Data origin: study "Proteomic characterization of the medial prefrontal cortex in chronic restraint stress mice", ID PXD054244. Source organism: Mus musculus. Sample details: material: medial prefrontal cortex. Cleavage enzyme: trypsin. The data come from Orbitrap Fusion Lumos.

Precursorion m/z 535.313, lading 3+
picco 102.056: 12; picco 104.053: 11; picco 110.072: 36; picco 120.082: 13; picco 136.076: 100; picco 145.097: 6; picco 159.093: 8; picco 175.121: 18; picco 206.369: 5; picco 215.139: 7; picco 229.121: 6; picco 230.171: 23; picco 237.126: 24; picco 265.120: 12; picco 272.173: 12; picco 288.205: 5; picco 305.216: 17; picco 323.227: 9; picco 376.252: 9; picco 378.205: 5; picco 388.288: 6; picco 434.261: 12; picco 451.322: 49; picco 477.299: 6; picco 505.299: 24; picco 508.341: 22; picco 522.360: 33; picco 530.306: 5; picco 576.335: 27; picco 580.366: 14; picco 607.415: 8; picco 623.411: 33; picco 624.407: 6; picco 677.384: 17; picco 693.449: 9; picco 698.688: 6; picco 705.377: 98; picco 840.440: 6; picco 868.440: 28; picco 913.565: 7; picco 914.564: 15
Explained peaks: 451.322: y1 +K[TMTpro], 522.360: y2 +A, 623.411: y3 +T, 376.252: b1 +[TMTpro]-A, 505.299: b2 +E, 576.335: b3 +A, 705.377: b4 +E, 868.440: b5 +Y, 477.299: a2, 677.384: a4, 215.139: int IT, 378.205: int YIT, 102.056: E immonium, 136.076: Y immonium, 305.216: cleaved tag
Candidate sequences:
  [TMTpro]-AEAEYITAK[TMTpro] 0.99
Mods: a TMTpro tag on the N-terminus and a TMTpro tag on K9
Share of listed intensity explained: 60%
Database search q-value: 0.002